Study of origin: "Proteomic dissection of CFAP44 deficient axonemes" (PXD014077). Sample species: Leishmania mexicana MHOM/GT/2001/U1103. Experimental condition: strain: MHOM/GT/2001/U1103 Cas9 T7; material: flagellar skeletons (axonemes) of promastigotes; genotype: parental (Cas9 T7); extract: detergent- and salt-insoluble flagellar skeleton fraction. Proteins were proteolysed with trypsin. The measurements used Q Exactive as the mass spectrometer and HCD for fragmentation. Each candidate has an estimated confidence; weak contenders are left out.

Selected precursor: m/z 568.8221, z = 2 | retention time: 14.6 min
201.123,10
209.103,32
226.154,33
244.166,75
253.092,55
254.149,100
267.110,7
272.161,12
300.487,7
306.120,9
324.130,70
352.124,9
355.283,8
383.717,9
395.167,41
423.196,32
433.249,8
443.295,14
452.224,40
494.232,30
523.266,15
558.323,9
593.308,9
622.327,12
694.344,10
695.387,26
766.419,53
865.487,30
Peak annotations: internal TV (201.123) | internal AH (209.103) | y2-H2O (226.154) | y2 (244.166) | internal HD (253.092) | b3-H2O (254.149) | b3 (272.161) | internal AHD (324.130) | y7(2+) (383.717) | internal AHDA (395.167) | internal VAHD (423.196) | y8(2+) (433.249) | y4 (443.295) | internal HDAK (452.224) | y5 (558.323) | b7 (694.344) | y6 (695.387) | y7 (766.419) | y8 (865.487)
Candidate: ATVVAHDAKPK
How sure: 99%
Molecular formula: C50H85N15O15; Theoretical neutral mass: 1135.6350 Da; Precursor error: -4.7 ppm; Explained intensity: 86%; Bonds covered: 6 of 10; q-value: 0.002; Source protein: Paraflagellar rod component (LMXM_36_4780, E9ATR2); Position in protein: 296-306; Organism: Leishmania mexicana; Neutral mass: 1135.630 Da; Termini: one end was not made by the enzyme; Order not shown by the fragments: A1-V3, A8-K9, P10-K11